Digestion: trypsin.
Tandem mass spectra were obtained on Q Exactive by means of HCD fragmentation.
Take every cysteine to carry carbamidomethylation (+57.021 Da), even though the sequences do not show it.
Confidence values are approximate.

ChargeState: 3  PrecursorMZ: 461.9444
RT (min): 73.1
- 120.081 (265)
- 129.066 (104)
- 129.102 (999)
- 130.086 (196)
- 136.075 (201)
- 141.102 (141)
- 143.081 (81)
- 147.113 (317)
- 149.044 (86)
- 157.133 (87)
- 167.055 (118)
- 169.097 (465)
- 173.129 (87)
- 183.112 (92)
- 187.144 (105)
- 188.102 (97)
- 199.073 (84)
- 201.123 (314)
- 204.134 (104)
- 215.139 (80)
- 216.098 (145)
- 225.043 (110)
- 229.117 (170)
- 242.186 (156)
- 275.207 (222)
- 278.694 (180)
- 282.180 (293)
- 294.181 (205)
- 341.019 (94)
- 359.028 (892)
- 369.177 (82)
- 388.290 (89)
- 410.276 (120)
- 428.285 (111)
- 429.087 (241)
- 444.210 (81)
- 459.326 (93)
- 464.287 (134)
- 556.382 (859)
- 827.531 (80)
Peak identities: 129.102 is y(1)-H2O, 130.086 is y(1)-NH3, 147.113 is y(1), 188.102 is a(2), 199.073 is b(2)-NH3, 216.098 is b(2), 275.207 is y(2), 278.694 is y(5)++, 282.180 is int AIP, 388.290 is y(3), 410.276 is int PAIK, 444.210 is b(4), 459.326 is y(4), 556.382 is y(5), 827.531 is y(8)
Proposed sequence: NTLDLSAIPAIKK - 99%
Modified residues: none | Formula: C62H110N16O19 | Calculated monoisotopic mass: 1382.8133 Da | Mass error: -1.4 ppm | Cleavages seen: 8 of 12 | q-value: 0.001 | Precursor neutral mass: 1382.811 Da